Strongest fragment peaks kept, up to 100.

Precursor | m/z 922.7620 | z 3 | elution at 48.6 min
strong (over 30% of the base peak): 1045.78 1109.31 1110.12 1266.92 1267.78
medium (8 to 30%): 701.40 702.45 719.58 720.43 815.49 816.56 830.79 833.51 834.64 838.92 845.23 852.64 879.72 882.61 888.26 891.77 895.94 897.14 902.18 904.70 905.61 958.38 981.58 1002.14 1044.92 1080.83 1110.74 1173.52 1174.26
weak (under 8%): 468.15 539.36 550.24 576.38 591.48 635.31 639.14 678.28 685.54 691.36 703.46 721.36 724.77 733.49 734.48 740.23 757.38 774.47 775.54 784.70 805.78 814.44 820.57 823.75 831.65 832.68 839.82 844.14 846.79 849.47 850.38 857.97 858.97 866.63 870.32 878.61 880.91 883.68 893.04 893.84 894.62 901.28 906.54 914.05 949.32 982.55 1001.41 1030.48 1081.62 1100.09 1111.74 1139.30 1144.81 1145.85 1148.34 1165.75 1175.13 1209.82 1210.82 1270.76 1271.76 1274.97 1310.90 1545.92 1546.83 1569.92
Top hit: SM[Oxidation]WEGASSEAFADQYEQ[Deamidated]LKPSFIK
Confidence in the match: weak, 60%
Alternative assignments: SM[Oxidation]WEGASSEAFADQ[Deamidated]YEQLKPSFIK - very weak, 25%
These differ only in where the modification sits.
From protein: Protein YukE (yukE, C0SP85); Location: 42-65; Observed mass: 2765.264 Da
Annotation under the best match:
ion	m/z
y22^2	1266.92
y20^2	1109.31
y18^2	1044.92
y21^2	1173.52
y6-NH3	702.45
y7-NH3	815.49
y19^2	1080.83
y6	719.58
b9	981.58
y6-H2O	701.40
y7-NH3+i	816.56
b15^2	838.92
y16^2	958.38
y5	591.48
y7	832.68
b4	550.24
y14^2	857.97
y6-NH3+i	703.46
b9+i	982.55
b6	678.28

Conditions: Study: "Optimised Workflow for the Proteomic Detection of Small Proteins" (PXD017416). Species of origin: Bacillus subtilis subsp. subtilis str. 168. Sample details: strain: 168 trp+; material: cells (intracellular proteins); extract: Lys-C digest; method: LTQ Orbitrap Elite, CID. The data were collected using CID fragmentation. Fragment masses are of low resolution, good to about 0.5 m/z.